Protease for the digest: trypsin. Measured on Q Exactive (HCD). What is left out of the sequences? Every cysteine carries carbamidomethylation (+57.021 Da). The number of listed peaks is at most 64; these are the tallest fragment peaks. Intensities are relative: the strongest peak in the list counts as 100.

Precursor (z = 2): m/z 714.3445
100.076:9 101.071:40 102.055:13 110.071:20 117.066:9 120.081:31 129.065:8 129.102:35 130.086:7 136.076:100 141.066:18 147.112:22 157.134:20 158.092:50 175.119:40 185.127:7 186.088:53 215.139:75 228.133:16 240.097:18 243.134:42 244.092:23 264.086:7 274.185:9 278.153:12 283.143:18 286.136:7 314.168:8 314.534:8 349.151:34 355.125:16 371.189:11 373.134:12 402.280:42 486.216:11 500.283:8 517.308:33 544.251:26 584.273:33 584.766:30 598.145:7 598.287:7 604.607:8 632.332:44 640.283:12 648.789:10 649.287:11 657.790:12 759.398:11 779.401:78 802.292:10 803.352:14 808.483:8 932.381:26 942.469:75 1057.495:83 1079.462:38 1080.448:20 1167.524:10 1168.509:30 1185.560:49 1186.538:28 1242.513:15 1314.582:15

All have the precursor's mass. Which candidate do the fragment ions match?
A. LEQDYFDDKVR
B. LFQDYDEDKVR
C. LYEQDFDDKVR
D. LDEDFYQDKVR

A fits best. b and y ions matched to peaks: 15 for A, 8 for B, 9 for C and 6 for D.

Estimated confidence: firm
Assignments: Imm-Q (101.071); Imm-E (102.055); Imm-F (120.081); Imm-Y (136.076); y1-NH3 (158.092); y1 (175.119); a2 (215.139); b2 (243.134); int. QD (244.092); y2 (274.185); int. EQD-H2O (355.125); b3 (371.189); int. EQD (373.134); y3 (402.280); b4 (486.216); y4-NH3 (500.283); y4 (517.308); y9-H2O(2+) (584.273); y9-NH3(2+) (584.766); y5 (632.332); y10-H2O(2+) (648.789); b5 (649.287); y10(2+) (657.790); y6 (779.401); y7 (942.469); y8 (1057.495); y9-H2O (1167.524); y9-NH3 (1168.509); y9 (1185.560); y10 (1314.582)
Probable co-eluting peptide: NAYFECVHEMK [z=2] - y1 (147.112); b2 (186.088); y2 (278.153); b3 (349.151); y4 (544.251); y6 (803.352); y8 (1079.462)